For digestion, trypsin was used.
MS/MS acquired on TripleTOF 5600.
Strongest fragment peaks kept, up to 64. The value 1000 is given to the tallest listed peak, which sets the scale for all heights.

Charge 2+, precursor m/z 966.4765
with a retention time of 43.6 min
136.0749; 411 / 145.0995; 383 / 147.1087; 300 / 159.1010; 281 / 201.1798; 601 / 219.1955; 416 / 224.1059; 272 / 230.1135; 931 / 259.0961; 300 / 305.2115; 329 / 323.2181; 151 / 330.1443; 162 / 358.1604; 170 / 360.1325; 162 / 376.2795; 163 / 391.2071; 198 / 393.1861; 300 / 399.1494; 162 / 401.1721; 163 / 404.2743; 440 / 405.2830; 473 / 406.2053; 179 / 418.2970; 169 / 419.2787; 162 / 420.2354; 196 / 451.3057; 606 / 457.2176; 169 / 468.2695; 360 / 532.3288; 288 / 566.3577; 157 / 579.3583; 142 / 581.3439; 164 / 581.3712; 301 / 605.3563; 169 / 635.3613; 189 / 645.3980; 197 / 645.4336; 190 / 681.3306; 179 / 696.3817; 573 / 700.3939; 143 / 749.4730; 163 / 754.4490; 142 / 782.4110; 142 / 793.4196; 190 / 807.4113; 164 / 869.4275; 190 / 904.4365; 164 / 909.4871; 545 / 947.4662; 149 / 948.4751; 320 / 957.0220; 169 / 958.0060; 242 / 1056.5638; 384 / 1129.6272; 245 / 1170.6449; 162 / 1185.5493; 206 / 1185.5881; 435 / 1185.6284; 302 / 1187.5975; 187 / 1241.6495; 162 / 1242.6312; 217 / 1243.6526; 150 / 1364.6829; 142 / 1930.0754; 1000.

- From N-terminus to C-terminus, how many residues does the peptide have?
  14 residues.

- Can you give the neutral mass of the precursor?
  1930.938 Da, the result of (m/z minus 1.00728) times 2.

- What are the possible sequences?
  1. [iTRAQ8plex]-YIDVNFEGPSLYPN - 99%

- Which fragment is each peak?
  230.1135 is y2 | 468.2695 is b1 | 581.3712 is b2 | 696.3817 is b3 | 909.4871 is b5 | 1056.5638 is b6 | 1185.6284 is b7 | 1242.6312 is b8 | 136.0749 is imm. Y | 305.2115 is intact tag

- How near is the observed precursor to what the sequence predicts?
  m/z (calc) = 966.4883; error = -12.2 ppm.

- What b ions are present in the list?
  b1, b2, b3, b5, b6, b7 and b8.

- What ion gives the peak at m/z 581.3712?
  At m/z 581.3712 the ion is b2, which denotes the first 2 residues (YI), charge 1+.

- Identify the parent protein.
  glutathione transferase (Ahy_B06g082149, A0A444YMV2), residues 98 to 111.